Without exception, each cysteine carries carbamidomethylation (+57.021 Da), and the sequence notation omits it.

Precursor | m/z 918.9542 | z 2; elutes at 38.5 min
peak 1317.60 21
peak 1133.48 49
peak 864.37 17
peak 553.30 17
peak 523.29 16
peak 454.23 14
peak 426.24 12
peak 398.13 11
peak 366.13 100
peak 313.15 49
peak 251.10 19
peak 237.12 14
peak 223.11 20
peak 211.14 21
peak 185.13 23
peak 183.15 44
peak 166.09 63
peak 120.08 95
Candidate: SYDIAQDAPDGLAVLAAF
Confidence: probable
PTMs: none | Formula: C83H125N19O28 | Theoretical neutral mass: 1835.8941 Da | Mass error: -0.2 ppm | Backbone bonds with an ion: 7 of 17 | Observed mass: 1835.894 Da
Peak assignments:
| m/z | ion |
|---|---|
| 120.08 | immonium F |
| 166.09 | y1 |
| 185.13 | internal IA |
| 223.11 | a2 |
| 237.12 | y2 |
| 251.10 | b2 |
| 366.13 | b3 |
| 454.23 | internal PDGLA |
| 553.30 | internal PDGLAV |
| 864.37 | b8 |
| 1133.48 | b11 |
| 1317.60 | b13 |

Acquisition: Sample from Homo sapiens. Recorded for this sample: material: sputum. The protein sample was treated with trypsin for digestion. Analysis was carried out on Q Exactive HF.